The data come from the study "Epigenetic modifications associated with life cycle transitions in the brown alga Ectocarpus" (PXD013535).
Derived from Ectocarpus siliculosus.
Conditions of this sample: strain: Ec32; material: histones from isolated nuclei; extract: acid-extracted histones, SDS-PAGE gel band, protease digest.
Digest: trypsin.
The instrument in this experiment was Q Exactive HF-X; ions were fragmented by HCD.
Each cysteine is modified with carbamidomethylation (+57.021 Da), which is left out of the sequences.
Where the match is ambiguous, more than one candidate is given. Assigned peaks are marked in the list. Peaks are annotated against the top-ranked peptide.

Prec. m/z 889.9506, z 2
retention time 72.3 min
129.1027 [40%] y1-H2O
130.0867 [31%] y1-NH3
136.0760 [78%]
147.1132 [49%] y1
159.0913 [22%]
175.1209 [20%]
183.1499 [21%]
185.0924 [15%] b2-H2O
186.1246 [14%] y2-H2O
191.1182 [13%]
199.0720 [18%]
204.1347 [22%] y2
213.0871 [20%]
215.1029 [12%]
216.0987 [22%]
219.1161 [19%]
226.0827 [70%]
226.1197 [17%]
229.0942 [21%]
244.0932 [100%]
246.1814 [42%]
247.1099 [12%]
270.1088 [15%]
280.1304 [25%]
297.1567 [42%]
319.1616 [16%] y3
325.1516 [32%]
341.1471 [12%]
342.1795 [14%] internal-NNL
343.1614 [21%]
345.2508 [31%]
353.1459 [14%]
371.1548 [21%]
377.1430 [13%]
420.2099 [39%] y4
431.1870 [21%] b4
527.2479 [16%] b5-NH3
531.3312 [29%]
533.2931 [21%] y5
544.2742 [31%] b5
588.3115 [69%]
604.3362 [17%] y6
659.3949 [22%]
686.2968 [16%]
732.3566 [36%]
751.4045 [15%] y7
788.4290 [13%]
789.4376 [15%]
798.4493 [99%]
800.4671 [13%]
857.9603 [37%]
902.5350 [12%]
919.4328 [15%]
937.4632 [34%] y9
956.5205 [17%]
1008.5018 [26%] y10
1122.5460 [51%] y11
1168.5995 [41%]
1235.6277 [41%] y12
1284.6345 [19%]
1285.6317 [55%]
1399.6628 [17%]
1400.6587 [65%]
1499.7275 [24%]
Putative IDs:
1. TTNNLLNAGEFALTDGK (0.99)
Chemical formula: C76H123N21O28; Calculated mass: 1777.8846 Da; Matched intensity: 28%; Cleavages seen: 12 of 16; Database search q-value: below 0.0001; Protein: Aspartokinase (AK1, D7FXQ9); Location: 148-164; Taxon: Ectocarpus siliculosus; Order not shown by the fragments: T1-N4, G9-E10